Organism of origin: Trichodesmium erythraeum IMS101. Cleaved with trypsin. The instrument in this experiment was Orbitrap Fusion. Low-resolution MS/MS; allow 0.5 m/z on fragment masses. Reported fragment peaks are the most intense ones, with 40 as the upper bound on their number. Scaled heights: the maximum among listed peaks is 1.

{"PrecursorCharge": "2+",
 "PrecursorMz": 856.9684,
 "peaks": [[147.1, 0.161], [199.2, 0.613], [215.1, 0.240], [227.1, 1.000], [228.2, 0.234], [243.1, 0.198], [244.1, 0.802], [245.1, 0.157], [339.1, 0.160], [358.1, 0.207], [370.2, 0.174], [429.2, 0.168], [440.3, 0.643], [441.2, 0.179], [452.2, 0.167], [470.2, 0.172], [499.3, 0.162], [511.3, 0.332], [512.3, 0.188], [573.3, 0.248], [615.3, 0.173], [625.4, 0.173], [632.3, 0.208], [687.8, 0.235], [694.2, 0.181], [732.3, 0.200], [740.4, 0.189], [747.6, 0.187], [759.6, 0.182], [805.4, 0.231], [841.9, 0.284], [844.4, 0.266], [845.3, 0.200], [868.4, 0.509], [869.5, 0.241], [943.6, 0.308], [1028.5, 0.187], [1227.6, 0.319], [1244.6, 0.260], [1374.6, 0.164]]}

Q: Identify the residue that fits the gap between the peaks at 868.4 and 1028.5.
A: gap=160.1; residue=cysteine (C) with carbamidomethylation; residue mass=160.0

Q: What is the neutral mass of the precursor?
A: 1711.922 Da, calculated as (m/z − 1.00728) × 2.

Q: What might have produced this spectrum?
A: {"LLIETDC[Carbamidomethyl]PFLAPVPK": "99%"}

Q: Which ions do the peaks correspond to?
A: 227.1 is b2+, 244.1 is y2+, 440.3 is y4+, 199.2 is a2+, 868.4 is y8+, 511.3 is y5+, 1244.6 is y11+, 869.5 is y8+ isotope, 687.8 is y12++, 1028.5 is y9+, 441.2 is y4+ isotope, 452.2 is b4-NH3+, 147.1 is y1+

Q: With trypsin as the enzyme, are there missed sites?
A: Missed cleavages: none.